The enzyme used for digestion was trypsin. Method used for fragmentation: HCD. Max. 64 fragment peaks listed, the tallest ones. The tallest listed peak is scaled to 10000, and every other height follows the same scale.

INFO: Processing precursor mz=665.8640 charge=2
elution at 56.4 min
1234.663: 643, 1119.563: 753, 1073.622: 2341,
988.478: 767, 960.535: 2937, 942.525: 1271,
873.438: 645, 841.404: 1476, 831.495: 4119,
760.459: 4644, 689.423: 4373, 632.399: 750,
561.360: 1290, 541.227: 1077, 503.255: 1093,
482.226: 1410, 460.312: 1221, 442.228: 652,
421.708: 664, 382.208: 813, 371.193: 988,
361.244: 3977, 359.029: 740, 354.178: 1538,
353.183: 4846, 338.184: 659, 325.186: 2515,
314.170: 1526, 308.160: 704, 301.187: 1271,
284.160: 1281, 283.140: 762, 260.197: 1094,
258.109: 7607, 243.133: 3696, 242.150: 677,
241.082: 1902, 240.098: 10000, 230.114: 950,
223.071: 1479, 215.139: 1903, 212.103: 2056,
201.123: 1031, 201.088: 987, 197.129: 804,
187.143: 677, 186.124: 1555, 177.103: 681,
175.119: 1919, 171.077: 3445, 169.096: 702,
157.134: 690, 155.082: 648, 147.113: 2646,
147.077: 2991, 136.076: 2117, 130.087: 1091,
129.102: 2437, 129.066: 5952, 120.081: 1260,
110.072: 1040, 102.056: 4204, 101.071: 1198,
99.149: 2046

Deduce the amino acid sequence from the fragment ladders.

For precursor m/z 665.8640 and charge 2+: neutral mass 1329.713 Da.

From a start of water plus a proton (19.018), the y ions read from the C-terminal end:
y1 147.113: +128.095 = K
y2 260.197: +113.084 = L/I
y3 361.244: +101.047 = T
y4 460.312: +99.068 = V
y5 561.360: +101.048 = T
y6 632.399: +71.039 = A
y7 689.423: +57.024 = G
y8 760.459: +71.036 = A
y9 831.495: +71.036 = A
y10 960.535: +129.040 = E
y11 1073.622: +113.087 = L/I
Whole peptide (MH+) minus the last y ion: 257.10 = possibly A + W, or E + Q

In the b series, reading runs from the N-terminus and begins at a proton (1.007):
b2 258.109: +257.102 = possibly A + W, or E + Q
b3 371.193: +113.084 = L/I

Result: <257.102>LEAAGATVTLK, incomplete where a mass is shown. Read L as L or I.

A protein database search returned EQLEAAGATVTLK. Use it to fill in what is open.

The gap of 257.102 is EQ, calculated 257.101.
The whole peptide comes to 1329.714 Da, against 1329.713 measured.

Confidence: 99%
Fragment matches: 147.113 (y1), 260.197 (y2), 361.244 (y3), 460.312 (y4), 561.360 (y5), 632.399 (y6), 689.423 (y7), 760.459 (y8), 831.495 (y9), 960.535 (y10), 1073.622 (y11), 258.109 (b2), 371.193 (b3), 129.102 (y1-H2O), 130.087 (y1-NH3), 942.525 (y10-H2O), 240.098 (b2-H2O), 241.082 (b2-NH3), 353.183 (b3-H2O), 482.226 (b4-H2O), 102.056 (a1), 230.114 (a2), 129.066 (AG internal), 187.143 (TL-CO internal), 197.129 (TL-H2O internal), 201.088 (EA internal), 201.123 (TV internal), 215.139 (TL internal), 242.150 (QL internal), 243.133 (LE internal), 314.170 (LEA internal), 442.228 (QLEA internal), 101.071 (imm(Q))